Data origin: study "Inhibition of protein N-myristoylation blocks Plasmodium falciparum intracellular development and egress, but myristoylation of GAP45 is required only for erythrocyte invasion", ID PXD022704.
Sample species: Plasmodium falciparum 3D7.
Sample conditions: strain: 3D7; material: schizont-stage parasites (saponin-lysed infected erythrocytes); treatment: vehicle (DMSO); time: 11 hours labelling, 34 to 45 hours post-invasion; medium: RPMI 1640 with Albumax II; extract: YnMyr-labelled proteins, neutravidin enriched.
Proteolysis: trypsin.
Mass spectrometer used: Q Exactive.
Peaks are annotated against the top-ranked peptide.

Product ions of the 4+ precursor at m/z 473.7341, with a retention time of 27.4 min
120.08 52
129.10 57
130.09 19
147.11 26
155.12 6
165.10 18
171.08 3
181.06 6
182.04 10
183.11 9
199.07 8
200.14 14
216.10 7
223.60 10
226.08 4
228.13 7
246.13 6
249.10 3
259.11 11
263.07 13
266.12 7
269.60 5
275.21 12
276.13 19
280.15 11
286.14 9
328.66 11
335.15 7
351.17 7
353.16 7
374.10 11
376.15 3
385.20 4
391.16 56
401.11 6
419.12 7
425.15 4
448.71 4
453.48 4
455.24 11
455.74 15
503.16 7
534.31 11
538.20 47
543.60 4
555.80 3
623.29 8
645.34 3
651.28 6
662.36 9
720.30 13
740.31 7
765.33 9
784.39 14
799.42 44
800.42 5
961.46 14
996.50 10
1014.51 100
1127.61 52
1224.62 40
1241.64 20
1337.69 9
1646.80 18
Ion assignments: 129.10 = y1-H2O; 130.09 = y1-NH3; 147.11 = y1; 200.14 = LN-CO internal; 216.10 = SQ internal; 228.13 = LN internal; 259.11 = b2-NH3; 263.07 = DM[+15.9949] internal; 266.12 = QH internal; 275.21 = y2; 276.13 = b2; 335.15 = SQH-H2O internal; 353.16 = SQH internal; 376.15 = DM[+15.9949]L internal; 391.16 = b3; 455.74 = y7-NH3++; 534.31 = y4; 538.20 = b4; 623.29 = a5; 645.34 = y5-NH3; 651.28 = b5; 662.36 = y5; 765.33 = b6; 799.42 = y6; 996.50 = y8-H2O; 1014.51 = y8; 1127.61 = y9; 1224.62 = y10-NH3; 1241.64 = y10; 1337.69 = y11-NH3
Leading candidate: FQDM[+15.9949]LNISQHQC[+57.0215]VKK [near certain, 99%]
Calculated monoisotopic mass: 1890.9080 Da
Precursor error: -0.4 ppm
Bond coverage: 11 of 14
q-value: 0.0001
From protein: Merozoite surface protein 1 (MSP1, Q8I0U8)
Position in protein: 1602-1616
Species: Plasmodium falciparum
Observed mass: 1890.907 Da